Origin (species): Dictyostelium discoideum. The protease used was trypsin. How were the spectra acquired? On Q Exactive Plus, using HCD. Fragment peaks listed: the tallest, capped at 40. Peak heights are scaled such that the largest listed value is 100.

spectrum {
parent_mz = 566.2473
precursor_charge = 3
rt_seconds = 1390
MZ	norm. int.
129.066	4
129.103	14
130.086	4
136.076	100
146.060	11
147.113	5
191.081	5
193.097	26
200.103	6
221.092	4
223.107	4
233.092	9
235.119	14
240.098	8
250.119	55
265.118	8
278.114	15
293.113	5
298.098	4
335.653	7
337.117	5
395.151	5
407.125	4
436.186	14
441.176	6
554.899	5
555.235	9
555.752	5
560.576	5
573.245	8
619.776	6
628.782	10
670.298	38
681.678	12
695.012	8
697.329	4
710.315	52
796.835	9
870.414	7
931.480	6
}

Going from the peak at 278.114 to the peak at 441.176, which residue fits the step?
The interval measures 163.062 and matches tyrosine (Y), residue mass 163.063.

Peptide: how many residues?
The peptide has 13 residues.

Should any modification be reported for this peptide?
Yes, it has carbamidomethylation on C11.

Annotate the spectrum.
129.103 is y1-H2O | 130.086 is y1-NH3 | 136.076 is imm(Y) | 147.113 is y1 | 235.119 is internal PH | 250.119 is a2 | 265.118 is internal YE-CO | 278.114 is b2 | 293.113 is internal YE | 298.098 is internal HC[Carbamidomethyl] | 335.653 is y5^2+ | 395.151 is internal PHC[Carbamidomethyl] | 436.186 is y3 | 441.176 is b3 | 555.235 is y4-H2O | 555.752 is y9-NH3^2+ | 560.576 is parent-NH3^3+ | 573.245 is y4 | 619.776 is y10-H2O^2+ | 628.782 is y10^2+ | 670.298 is y5 | 710.315 is y11^2+ | 870.414 is y7

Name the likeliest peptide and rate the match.
NYYEQESLPHC[Carbamidomethyl]EK
ID confidence: very strong, 99%

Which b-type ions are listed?
b2 and b3.